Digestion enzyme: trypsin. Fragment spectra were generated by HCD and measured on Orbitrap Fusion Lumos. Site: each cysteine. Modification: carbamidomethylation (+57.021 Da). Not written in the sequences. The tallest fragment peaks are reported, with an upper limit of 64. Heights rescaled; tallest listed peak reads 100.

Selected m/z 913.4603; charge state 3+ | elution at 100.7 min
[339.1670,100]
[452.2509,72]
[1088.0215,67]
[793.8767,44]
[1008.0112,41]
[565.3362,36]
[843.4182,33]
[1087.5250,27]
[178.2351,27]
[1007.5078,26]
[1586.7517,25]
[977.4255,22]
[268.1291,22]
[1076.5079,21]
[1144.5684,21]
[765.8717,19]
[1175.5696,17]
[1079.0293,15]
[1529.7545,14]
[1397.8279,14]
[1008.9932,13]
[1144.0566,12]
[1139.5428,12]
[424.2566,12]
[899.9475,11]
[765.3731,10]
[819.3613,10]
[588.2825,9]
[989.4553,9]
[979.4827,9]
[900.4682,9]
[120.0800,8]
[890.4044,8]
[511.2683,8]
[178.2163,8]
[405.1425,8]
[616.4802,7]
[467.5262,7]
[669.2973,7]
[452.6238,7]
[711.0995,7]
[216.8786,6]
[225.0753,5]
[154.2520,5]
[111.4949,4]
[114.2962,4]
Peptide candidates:
1. LN(-nh3)GALLCGGTLVGPAWVVSAAHCFER, 0.70
2. other, 0.30
Peak assignments: 120.0800 = Imm-F, 268.1291 = b(3), 339.1670 = b(4), 424.2566 = a(5), 452.2509 = b(5), 565.3362 = b(6), 588.2825 = y(10)^2, 765.3731 = y(13)^2, 765.8717 = y(13)^2 isotope, 793.8767 = y(14)^2, 819.3613 = y(6), 843.4182 = y(15)^2, 890.4044 = y(7), 899.9475 = y(16)^2, 977.4255 = y(8), 1007.5078 = y(19)^2, 1008.0112 = y(19)^2 isotope, 1076.5079 = y(9), 1087.5250 = y(20)^2, 1088.0215 = y(20)^2 isotope, 1144.0566 = y(21)^2, 1144.5684 = b(23)^2, 1175.5696 = y(10), 1529.7545 = y(13), 1586.7517 = y(14)